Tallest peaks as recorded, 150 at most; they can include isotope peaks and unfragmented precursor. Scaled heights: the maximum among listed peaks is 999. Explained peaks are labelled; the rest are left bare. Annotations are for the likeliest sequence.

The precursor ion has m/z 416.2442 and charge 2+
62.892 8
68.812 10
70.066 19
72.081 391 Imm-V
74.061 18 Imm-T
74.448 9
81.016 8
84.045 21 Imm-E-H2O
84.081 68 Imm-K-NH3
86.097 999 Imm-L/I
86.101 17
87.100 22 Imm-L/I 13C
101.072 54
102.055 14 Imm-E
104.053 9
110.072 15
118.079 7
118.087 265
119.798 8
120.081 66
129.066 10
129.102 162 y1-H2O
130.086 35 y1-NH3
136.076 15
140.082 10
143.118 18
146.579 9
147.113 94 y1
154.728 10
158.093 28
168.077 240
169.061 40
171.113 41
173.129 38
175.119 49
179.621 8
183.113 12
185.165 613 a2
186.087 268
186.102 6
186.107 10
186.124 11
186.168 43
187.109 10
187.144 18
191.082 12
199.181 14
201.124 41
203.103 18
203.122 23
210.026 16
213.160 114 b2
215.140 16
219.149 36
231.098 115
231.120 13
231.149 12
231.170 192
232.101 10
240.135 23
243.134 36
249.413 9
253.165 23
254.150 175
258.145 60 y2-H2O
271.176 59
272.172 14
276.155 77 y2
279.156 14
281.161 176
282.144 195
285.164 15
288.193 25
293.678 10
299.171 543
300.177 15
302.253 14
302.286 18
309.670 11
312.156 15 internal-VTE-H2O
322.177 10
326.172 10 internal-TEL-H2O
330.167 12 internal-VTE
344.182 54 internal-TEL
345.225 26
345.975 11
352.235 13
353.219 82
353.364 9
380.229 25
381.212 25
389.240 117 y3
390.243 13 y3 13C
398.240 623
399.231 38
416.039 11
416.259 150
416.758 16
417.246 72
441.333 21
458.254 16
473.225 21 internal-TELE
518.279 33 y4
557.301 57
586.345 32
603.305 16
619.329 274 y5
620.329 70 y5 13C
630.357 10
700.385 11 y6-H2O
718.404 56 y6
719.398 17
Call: LVTELEK [99%]
Chemical formula: C37H66N8O13
Calculated mass: 830.4749 Da
Bonds covered: 6 of 6
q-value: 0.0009
Protein match: Uncharacterized protein (Esi_0186_0017, D8LH17)
Protein positions: 591-597
Taxon: Ectocarpus siliculosus
Observed mass: 830.474 Da
Residues the ladder does not order: none

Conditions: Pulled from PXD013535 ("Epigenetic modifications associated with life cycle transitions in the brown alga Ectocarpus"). The analysed material came from Ectocarpus siliculosus. Experimental condition: strain: Ec32; material: histones from isolated nuclei; extract: acid-extracted histones, SDS-PAGE gel band, protease digest. Enzymatic digestion was performed using trypsin. The instrument in this experiment was Q Exactive HF-X; ions were fragmented by HCD.